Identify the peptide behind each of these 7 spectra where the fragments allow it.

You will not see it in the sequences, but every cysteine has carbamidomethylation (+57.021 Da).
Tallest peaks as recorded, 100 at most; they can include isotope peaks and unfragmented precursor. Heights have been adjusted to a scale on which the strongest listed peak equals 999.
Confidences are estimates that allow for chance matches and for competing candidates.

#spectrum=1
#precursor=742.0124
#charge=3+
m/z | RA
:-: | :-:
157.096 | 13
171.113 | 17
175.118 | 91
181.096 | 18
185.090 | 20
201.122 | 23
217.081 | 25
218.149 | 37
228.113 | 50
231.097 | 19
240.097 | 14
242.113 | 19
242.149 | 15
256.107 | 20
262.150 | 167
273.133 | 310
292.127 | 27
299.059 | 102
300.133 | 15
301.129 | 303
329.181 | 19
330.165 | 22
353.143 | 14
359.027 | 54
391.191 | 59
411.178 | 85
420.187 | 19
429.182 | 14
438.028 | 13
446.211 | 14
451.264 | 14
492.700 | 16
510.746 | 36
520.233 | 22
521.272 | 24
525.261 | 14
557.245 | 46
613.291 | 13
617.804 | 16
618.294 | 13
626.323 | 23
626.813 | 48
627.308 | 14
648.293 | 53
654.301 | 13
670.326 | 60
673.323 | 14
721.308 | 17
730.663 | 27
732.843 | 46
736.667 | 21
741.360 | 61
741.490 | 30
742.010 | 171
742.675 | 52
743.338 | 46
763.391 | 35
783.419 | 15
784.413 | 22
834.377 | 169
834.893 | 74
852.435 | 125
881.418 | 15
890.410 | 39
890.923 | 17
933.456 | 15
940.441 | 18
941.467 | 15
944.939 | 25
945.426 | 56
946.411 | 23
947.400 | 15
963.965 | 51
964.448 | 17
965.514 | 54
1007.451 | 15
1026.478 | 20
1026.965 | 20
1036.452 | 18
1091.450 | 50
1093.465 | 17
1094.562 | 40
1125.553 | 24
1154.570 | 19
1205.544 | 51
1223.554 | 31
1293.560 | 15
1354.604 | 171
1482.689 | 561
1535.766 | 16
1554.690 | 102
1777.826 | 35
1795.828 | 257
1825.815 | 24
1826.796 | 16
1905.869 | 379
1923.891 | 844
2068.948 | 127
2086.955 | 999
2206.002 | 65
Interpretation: unassigned

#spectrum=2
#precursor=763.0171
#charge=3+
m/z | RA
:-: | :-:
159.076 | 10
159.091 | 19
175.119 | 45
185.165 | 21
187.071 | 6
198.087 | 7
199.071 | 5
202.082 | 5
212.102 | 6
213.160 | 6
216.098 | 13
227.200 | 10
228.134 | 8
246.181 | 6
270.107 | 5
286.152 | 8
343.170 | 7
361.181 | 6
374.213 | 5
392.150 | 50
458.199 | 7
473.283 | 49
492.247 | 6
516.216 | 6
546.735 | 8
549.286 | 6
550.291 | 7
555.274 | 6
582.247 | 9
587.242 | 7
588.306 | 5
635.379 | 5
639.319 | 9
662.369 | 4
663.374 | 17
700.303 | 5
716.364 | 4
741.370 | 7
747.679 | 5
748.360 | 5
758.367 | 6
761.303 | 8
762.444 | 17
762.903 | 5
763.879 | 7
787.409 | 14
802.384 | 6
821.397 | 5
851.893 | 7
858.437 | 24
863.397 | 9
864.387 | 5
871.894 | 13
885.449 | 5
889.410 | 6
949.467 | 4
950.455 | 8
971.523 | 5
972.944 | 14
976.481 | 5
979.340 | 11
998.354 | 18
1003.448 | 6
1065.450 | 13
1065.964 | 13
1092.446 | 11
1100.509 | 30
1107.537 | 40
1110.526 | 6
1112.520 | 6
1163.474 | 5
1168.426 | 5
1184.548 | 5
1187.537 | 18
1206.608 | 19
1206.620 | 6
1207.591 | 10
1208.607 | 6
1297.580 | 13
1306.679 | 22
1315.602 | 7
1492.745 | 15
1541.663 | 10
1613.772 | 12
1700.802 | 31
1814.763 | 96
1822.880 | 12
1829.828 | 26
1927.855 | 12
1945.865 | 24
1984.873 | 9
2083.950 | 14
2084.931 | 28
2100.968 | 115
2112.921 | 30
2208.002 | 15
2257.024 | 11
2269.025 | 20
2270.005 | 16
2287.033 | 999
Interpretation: unknown

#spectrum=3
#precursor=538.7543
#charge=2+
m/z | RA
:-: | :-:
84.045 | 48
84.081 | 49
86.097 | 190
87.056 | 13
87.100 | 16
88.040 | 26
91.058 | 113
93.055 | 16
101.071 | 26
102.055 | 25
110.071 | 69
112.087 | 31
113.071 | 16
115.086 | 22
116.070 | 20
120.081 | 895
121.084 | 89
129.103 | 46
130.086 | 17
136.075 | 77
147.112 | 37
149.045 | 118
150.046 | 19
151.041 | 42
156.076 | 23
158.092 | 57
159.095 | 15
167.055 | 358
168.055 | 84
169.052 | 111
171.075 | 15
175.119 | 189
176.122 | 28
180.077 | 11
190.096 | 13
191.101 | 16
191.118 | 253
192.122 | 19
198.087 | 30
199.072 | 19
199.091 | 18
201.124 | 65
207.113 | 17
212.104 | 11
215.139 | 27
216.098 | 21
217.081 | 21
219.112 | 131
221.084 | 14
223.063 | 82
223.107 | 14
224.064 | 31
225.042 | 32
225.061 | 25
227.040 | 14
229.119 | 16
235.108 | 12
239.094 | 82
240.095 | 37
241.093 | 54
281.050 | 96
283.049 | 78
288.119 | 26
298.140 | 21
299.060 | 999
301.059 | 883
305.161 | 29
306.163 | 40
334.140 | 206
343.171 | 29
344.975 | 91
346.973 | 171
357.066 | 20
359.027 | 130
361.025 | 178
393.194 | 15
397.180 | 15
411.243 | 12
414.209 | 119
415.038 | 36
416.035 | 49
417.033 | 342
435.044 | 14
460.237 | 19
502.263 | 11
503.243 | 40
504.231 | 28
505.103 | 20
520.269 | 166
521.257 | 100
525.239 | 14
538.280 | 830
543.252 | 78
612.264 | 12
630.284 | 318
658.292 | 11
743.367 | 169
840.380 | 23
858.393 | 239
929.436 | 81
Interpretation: FADLSEAAN[-17.0265]R
Probability: 70%
Peaks accounted for: immonium F at 120.08, y6 at 630.28, a2 at 191.12, y8 at 858.39, b3 at 334.14, immonium L/I at 86.10, y1 at 175.12, y7 at 743.37, b2 at 219.11, y4 at 414.21, immonium F isotope at 121.08, y9 at 929.44, y5 at 543.25, y1-NH3 at 158.09, immonium E-H2O at 84.05, internal-AAN[-17.0265] at 240.10, immonium R-NH3 at 112.09, y3 at 343.17, y1 isotope at 176.12, internal-SEA at 288.12, immonium D at 88.04, immonium E at 102.06, y8-H2O at 840.38, a2 isotope at 192.12, immonium L/I isotope at 87.10, y4-NH3 at 397.18, y1-NH3 isotope at 159.10, y5-H2O at 525.24

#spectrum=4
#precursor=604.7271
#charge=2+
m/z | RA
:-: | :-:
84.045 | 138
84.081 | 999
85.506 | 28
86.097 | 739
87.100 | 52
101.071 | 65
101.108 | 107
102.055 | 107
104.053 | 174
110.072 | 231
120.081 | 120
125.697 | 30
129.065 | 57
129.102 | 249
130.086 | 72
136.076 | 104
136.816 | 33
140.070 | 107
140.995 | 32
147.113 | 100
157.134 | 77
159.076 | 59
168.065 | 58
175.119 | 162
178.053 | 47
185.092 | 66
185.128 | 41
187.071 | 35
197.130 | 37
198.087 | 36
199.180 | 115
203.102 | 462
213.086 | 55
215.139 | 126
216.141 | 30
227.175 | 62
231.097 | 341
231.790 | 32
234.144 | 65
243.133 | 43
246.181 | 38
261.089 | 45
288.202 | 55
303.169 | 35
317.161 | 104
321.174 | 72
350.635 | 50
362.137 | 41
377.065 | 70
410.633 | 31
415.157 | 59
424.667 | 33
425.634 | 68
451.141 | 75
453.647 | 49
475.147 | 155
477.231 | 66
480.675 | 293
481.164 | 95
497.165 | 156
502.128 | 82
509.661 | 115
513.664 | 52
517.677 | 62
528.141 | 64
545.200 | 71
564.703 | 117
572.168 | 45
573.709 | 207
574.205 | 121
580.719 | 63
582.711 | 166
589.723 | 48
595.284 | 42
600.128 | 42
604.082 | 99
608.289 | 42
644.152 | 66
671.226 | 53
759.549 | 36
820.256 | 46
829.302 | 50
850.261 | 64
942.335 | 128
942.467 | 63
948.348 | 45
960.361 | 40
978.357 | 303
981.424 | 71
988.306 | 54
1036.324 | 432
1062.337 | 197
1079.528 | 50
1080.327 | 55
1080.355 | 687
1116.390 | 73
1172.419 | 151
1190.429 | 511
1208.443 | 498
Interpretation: TEMEDLMSSK with a calcium ion in place of two protons (+37.947 Da) (unlocalised)
Probability: 90%
Species: Rattus norvegicus
Peaks accounted for: immonium K-NH3 at 84.08, immonium L/I at 86.10, precursor at 1208.44, a2 at 203.10, b2 at 231.10, y8 at 978.36, y8-H2O++ at 480.68, y1-H2O at 129.10, b9 at 1062.34, immonium M at 104.05, immonium E-H2O at 84.05, immonium K at 101.11, immonium E at 102.06, y1 at 147.11, y8-NH3++ at 481.16, y1-NH3 at 130.09, y3 at 321.17, y9-H2O++ at 545.20, b5 at 644.15, y2 at 234.14, y7-H2O++ at 415.16, b2-H2O at 213.09, immonium L/I isotope at 87.10, y7-H2O at 829.30, b3 at 362.14, y3-H2O at 303.17

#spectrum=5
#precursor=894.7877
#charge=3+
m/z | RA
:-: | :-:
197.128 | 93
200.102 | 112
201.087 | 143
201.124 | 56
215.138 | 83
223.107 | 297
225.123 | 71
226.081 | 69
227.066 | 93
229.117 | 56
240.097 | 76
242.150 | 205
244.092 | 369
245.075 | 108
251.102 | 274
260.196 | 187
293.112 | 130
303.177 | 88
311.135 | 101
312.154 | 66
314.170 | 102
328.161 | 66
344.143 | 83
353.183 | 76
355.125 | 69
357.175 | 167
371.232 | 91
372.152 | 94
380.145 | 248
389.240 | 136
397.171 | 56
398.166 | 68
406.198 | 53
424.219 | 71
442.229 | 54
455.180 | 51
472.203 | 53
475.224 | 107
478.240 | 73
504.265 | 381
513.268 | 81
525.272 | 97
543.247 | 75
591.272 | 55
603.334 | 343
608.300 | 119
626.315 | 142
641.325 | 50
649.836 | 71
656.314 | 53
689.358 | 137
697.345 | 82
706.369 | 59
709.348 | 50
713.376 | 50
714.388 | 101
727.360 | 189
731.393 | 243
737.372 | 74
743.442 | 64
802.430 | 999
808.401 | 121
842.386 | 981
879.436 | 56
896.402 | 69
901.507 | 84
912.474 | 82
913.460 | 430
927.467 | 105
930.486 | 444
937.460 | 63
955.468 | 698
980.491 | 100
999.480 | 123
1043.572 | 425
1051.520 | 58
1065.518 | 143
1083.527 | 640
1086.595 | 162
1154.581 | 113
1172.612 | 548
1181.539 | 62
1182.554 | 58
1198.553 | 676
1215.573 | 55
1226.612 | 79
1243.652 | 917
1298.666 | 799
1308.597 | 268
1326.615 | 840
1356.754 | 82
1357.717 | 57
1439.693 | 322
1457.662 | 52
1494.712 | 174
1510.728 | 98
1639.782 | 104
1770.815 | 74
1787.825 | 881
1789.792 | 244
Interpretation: KLD[-18.0106]GETTDLQDQIAELQAQVDELK
Probability: 60%
Next best: KLDGE[-18.0106]TTDLQDQIAELQAQVDELK - 15%; KLDGET[-18.0106]TDLQDQIAELQAQVDELK - 10%
Too few site-determining ions to place the modification firmly.
Species: Rattus norvegicus
Peaks accounted for for the first candidate: y7 at 802.43, b8 at 842.39, y11 at 1243.65, b12 at 1326.62, b9 at 955.47, b11 at 1198.55, b10 at 1083.53, y10 at 1172.61, y8 at 930.49, y8-NH3 at 913.46, y9 at 1043.57, y4 at 504.27, internal-QD at 244.09, y5 at 603.33, b13 at 1439.69, b12-H2O at 1308.60, y6 at 731.39, internal-LQ at 242.15, b7 at 727.36, y2 at 260.20, internal-DLQ at 357.18, b10-H2O at 1065.52, internal-AE at 201.09, b6 at 626.32, y3 at 389.24, b6-H2O at 608.30, internal-QA at 200.10, internal-DE at 245.08, b15 at 1639.78, internal-IAE at 314.17, b14 at 1510.73, b5 at 525.27, internal-QDQ at 372.15, internal-DE-H2O at 227.07, y3-H2O at 371.23, internal-VDE at 344.14, y8-H2O at 912.47, y11-NH3 at 1226.61, b9++ at 478.24, internal-QAQ at 328.16, b9-H2O at 937.46, b11-NH3 at 1181.54, internal-DL at 229.12, internal-LD[-18.0106]GE at 397.17, internal-DL-CO at 201.12, b11-NH3++ at 591.27, internal-QIAE at 442.23, internal-DLQD at 472.20, y6-H2O at 713.38, b7-H2O at 709.35

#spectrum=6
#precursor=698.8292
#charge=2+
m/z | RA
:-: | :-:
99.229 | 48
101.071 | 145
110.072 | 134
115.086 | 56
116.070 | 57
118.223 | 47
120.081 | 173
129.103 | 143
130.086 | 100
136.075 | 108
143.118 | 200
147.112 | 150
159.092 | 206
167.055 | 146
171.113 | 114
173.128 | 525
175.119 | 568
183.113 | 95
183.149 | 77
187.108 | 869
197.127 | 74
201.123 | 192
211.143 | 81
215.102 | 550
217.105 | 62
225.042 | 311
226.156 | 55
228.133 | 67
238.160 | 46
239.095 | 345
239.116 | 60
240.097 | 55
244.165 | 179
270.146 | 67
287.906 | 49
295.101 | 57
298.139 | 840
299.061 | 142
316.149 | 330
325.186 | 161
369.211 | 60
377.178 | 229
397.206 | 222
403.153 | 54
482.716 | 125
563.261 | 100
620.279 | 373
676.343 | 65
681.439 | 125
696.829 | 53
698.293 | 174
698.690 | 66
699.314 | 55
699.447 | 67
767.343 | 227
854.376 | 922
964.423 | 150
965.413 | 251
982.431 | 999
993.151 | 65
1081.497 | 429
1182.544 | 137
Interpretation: DVTVQSFGWSDR
Probability: 99%
Share of listed intensity explained: 69%
Peaks accounted for: y8 at 982.43, y7 at 854.38, a2 at 187.11, b3-H2O at 298.14, y1 at 175.12, b2 at 215.10, internal-VT-CO at 173.13, y9 at 1081.50, y5 at 620.28, b3 at 316.15, y8-NH3 at 965.41, y3 at 377.18, y6 at 767.34, b4-H2O at 397.21, immonium W at 159.09, internal-VT at 201.12, immonium F at 120.08, y8-H2O at 964.42, immonium Q at 101.07, y10 at 1182.54, y8-H2O++ at 482.72, y4 at 563.26, internal-VT-H2O at 183.11, internal-VQ at 228.13

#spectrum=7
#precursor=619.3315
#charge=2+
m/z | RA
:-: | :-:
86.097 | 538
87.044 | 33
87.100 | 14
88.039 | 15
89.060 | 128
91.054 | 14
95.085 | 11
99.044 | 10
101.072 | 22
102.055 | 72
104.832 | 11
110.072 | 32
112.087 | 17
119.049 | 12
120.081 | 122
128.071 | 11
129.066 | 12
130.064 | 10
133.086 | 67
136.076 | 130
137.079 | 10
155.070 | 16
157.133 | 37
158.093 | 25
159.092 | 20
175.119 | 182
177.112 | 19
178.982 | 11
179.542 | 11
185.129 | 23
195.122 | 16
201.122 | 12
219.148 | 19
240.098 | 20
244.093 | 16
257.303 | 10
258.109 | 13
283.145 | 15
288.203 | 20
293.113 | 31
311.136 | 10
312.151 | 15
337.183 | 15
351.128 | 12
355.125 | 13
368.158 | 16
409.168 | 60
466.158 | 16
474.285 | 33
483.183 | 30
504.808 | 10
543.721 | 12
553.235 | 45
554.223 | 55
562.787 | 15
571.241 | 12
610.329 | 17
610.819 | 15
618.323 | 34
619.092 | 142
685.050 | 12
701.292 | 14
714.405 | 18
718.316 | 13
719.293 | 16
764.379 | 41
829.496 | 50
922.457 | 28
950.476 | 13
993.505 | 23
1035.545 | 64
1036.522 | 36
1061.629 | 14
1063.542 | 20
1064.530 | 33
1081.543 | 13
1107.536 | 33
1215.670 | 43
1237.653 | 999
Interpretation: LASDLLEWIR and a sodium ion in place of a proton (+21.982 Da), position not fixed by the fragments
Probability: 90%
Peaks accounted for: precursor at 1237.65, immonium L/I at 86.10, y1 at 175.12, immonium E at 102.06, a9 at 1035.55, b4 at 409.17, y6 at 829.50, b7 at 764.38, a2 at 157.13, y9-NH3 at 1107.54, y3 at 474.29, y1-NH3 at 158.09, b2 at 185.13, immonium W at 159.09, y2 at 288.20, b9 at 1063.54, immonium R-NH3 at 112.09, precursor-H2O++ at 610.33, precursor-NH3++ at 610.82, y9++ at 562.79, immonium L/I isotope at 87.10

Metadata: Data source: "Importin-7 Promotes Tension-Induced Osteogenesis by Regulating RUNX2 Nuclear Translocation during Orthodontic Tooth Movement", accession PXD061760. Material from Rattus norvegicus was analysed. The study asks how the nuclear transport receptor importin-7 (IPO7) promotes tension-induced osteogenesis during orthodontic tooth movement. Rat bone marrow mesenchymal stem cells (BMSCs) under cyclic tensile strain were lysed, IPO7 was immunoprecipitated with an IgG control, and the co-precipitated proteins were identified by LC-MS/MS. Enzyme used for proteolysis: trypsin. MS instrument: Q Exactive. Charge deconvolution was applied to those fragments whose charge was readable.